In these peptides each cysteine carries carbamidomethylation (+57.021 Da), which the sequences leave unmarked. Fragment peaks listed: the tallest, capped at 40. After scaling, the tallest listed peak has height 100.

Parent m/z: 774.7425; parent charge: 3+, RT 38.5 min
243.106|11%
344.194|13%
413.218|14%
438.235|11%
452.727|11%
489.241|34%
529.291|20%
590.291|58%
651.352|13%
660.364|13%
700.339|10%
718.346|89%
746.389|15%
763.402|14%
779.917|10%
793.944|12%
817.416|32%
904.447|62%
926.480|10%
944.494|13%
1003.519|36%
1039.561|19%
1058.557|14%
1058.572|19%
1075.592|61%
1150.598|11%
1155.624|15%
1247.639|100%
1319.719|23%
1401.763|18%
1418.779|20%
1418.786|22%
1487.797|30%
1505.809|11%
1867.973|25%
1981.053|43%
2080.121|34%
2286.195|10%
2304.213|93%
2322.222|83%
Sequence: QNVITAHPTIPFVSVQTGEQR
Confidence: confident, 99%
Mods: none
Molecular formula: C102H164N30O32
Calculated monoisotopic mass: 2321.2128 Da
Precursor mass error: -3.1 ppm
Share of listed intensity explained: 83%
Bonds covered: 12 of 20
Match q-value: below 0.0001
From protein: Ferrichrome-iron receptor (CCNA_01856, A0A0H3C999)
Protein's organism: Caulobacter vibrioides
Precursor neutral mass: 2321.206 Da
Peak assignments: 243.11 [b2] | 344.19 [PFV internal] | 438.24 [b4-NH3] | 452.73 [y8^2] | 489.24 [y4] | 529.29 [b10-H2O^2] | 590.29 [y5] | 651.35 [b12-H2O^2] | 660.36 [b12^2] | 700.34 [y6-H2O] | 718.35 [y6] | 746.39 [b7-H2O] | 779.92 [y14^2] | 793.94 [b15-H2O^2] | 817.42 [y7] | 904.45 [y8] | 944.49 [b9-H2O] | 1003.52 [y9] | 1058.56 [b10-NH3] | 1075.59 [b10] | 1150.60 [y10] | 1155.62 [b11-NH3] | 1247.64 [y11] | 1319.72 [b12] | 1401.76 [b13-NH3] | 1418.78 [b13] | 1487.80 [b14-H2O] | 1505.81 [b14] | 1867.97 [y17] | 1981.05 [y18] | 2080.12 [y19] | 2322.22 [precursor]

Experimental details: The sample derives from Caulobacter vibrioides NA1000. Recorded for this sample: strain: NA1000; material: whole cells. Digestion enzyme: trypsin. Recorded on timsTOF Pro.